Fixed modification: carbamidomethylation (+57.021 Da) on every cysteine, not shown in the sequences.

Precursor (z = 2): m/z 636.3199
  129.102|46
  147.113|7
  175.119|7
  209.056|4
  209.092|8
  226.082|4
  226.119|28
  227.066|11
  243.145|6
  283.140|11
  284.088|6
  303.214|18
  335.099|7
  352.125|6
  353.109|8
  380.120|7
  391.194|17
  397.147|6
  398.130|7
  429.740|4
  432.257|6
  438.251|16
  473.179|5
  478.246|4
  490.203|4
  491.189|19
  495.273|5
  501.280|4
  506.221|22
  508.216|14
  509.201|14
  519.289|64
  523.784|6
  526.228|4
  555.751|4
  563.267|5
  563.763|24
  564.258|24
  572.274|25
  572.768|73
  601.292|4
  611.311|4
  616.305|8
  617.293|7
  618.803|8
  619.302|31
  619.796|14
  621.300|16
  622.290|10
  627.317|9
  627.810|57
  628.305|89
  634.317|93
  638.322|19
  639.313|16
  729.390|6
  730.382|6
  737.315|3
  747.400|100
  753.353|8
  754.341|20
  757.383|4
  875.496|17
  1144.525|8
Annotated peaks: {"147.113": "y(1)", "303.214": "y(2)", "432.257": "y(3)", "519.289": "y(4)", "634.317": "y(5)", "747.400": "y(6)", "875.496": "y(7)", "438.251": "y(7)++", "495.273": "y(8)++", "523.784": "y(9)++", "226.082": "b(2)", "397.147": "b(4)", "638.322": "b(6)", "753.353": "b(7)", "563.267": "b(10)++", "129.102": "y(1)-H2O", "501.280": "y(4)-H2O", "616.305": "y(5)-H2O", "617.293": "y(5)-NH3", "729.390": "y(6)-H2O", "429.740": "y(7)-NH3++", "209.056": "b(2)-NH3", "380.120": "b(4)-NH3", "508.216": "b(5)-NH3", "621.300": "b(6)-NH3", "627.317": "parent-H2O++", "627.810": "parent-NH3++", "243.145": "NK internal"}
Best hit: [Glu->pyro-Glu]-ENGNKLDSERK (prob. 75%)

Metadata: The material is from Prevotella intermedia ATCC 25611 = DSM 20706. Sample conditions: strain: ATCC 25611; medium: brain-heart infusion and tryptic soy broth with hemin, vitamin K and cysteine; time: 24 h growth. Proteins were proteolysed with trypsin. Instrument of acquisition: Orbitrap Fusion Lumos.